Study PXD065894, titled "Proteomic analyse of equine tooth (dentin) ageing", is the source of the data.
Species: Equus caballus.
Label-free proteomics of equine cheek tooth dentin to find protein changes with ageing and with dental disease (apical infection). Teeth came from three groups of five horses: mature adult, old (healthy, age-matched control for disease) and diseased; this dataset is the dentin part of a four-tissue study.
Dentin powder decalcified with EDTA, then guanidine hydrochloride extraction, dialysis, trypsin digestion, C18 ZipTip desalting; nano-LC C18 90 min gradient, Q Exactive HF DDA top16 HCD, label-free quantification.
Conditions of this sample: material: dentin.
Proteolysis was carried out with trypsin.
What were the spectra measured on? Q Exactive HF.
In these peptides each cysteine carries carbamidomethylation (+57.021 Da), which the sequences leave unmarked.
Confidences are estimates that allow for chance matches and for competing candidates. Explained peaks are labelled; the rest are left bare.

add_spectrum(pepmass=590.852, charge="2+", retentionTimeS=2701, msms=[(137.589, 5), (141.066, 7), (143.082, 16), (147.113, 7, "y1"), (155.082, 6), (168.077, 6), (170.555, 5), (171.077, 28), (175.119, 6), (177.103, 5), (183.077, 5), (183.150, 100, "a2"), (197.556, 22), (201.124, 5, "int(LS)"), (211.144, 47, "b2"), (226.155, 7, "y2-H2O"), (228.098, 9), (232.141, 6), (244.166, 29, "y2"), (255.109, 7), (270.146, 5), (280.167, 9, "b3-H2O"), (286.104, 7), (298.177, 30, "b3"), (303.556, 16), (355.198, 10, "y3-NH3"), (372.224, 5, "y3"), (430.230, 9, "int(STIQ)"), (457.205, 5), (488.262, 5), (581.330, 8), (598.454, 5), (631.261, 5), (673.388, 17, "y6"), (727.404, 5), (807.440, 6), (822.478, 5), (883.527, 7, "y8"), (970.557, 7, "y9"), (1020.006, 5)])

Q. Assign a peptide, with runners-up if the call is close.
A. PLSPISTIQPK
ID confidence: 99%
Other candidates: none close

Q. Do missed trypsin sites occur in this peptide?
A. There are none.

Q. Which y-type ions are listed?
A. y1, y2, y3, y6, y8 and y9.

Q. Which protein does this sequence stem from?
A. TNF receptor associated factor 2 (C8G, F6Y0C1), residues 505 to 515; number of other genes with the same peptide: 1.

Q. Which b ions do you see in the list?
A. b2 and b3.